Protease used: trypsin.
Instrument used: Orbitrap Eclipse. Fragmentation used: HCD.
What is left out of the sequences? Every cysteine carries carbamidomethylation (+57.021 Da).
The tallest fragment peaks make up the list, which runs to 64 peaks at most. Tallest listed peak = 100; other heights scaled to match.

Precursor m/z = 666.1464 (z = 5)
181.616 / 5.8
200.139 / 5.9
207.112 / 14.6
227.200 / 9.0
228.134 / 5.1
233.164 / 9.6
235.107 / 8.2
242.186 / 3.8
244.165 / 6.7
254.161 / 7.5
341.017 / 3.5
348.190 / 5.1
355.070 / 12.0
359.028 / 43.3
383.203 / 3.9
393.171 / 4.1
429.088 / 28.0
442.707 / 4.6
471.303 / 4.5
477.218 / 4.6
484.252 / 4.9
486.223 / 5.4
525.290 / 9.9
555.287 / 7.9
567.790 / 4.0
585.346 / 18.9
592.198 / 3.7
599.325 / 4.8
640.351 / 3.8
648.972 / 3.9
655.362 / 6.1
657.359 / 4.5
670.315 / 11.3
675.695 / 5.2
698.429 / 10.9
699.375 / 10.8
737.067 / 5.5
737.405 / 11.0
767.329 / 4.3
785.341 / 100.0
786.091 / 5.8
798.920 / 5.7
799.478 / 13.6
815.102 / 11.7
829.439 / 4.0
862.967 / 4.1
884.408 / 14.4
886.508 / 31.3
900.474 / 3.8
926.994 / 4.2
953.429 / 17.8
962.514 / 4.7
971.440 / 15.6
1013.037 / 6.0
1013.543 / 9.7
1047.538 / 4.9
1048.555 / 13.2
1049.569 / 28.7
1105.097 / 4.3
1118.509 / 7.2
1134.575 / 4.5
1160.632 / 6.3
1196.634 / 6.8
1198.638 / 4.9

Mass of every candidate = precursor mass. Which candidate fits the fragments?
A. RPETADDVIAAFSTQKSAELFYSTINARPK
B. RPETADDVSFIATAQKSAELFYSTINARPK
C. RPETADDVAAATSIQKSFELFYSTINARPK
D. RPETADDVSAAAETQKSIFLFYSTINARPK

B. Matched b and y ion counts: 23 for A, 34 for B, 20 for C and 23 for D.

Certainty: 0.99
Ions assigned:
785.341	b7
886.508	y8
1049.569	y9
585.346	y5
953.429	b9-18
971.440	b9
207.112	SF-28 internal
884.408	b8
799.478	y7
1048.555	y19^2
815.102	y22^3
670.315	b6
737.405	y20^3 13C
698.429	y6
699.375	y19^3
525.290	y9^2
1013.543	y18^2 13C
235.107	SF internal
555.287	b5
254.161	b2
1118.509	b10
1196.634	y10
244.165	y2
655.362	y11^2
1013.037	y18^2
200.139	IN-28 internal
786.091	y21^3
798.920	y14^2
737.067	y20^3
486.223	b9^2
675.695	y18^3
228.134	IN internal
348.190	SFI internal
484.252	b4
962.514	y17^2
477.218	b9-18^2
442.707	b8^2
471.303	y4
1105.097	y20^2
767.329	b7-18
926.994	y16^2
393.171	b7^2
862.967	y15^2
383.203	b3